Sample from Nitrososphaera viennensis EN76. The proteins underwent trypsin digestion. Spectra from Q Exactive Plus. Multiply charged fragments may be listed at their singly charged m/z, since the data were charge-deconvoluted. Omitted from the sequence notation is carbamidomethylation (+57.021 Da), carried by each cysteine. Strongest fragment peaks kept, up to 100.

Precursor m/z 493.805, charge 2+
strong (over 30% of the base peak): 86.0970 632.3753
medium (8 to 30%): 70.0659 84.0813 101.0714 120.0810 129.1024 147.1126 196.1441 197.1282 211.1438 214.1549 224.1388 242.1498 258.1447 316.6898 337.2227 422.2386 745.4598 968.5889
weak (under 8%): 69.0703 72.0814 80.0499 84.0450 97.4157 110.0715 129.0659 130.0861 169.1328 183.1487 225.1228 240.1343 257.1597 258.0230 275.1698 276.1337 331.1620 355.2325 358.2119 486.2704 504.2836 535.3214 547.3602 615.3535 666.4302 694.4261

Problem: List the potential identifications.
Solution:
  QIIPLFQK (confidence 99%)

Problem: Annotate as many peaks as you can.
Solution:
- 147.11: y1
- 275.17: y2
- 422.24: y3
- 535.32: y4
- 632.38: y5
- 316.69: y5++
- 745.46: y6
- 242.15: b2
- 355.23: b3
- 129.10: y1-H2O
- 130.09: y1-NH3
- 257.16: y2-H2O
- 258.14: y2-NH3
- 615.35: y5-NH3
- 224.14: b2-H2O
- 225.12: b2-NH3
- 337.22: b3-H2O
- 547.36: b5-H2O
- 694.43: b6-H2O
- 101.07: a1
- 214.15: a2
- 183.15: IP-CO internal
- 211.14: IP internal
- 276.13: FQ internal
- 358.21: PLF internal
- 486.27: PLFQ internal
- 70.07: imm. P
- 84.05: imm. Q-NH3
- 84.08: imm. K-NH3
- 86.10: imm. L/I
- 120.08: imm. F

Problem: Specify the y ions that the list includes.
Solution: y1, y2, y3, y4, y5 and y6.

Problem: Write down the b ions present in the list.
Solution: b2 and b3.

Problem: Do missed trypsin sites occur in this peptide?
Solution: None.